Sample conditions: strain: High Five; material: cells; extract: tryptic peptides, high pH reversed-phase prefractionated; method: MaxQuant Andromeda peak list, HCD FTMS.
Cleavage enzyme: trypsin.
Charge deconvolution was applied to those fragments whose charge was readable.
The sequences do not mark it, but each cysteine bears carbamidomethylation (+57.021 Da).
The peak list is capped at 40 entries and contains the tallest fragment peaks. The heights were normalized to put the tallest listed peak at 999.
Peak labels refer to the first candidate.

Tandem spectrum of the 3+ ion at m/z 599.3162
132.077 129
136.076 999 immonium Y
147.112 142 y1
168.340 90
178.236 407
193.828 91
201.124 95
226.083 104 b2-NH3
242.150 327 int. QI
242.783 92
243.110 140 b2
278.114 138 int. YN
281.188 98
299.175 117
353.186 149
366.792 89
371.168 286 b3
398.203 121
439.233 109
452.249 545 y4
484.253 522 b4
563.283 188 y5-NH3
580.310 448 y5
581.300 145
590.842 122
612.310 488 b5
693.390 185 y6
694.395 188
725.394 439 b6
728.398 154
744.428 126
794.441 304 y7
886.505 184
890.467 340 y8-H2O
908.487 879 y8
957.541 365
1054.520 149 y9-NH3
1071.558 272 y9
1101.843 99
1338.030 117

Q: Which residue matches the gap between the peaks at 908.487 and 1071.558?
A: gap=163.071; residue=tyrosine (Y); residue mass=163.063

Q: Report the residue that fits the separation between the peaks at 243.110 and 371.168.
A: Measured gap 128.058 versus residue mass 128.059: a match to glutamine (Q).

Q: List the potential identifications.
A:
1. NQQIQIYNTLQGFTK [secure]

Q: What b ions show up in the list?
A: b2, b3, b4, b5 and b6.

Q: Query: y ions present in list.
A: y1, y4, y5, y6, y7, y8 and y9.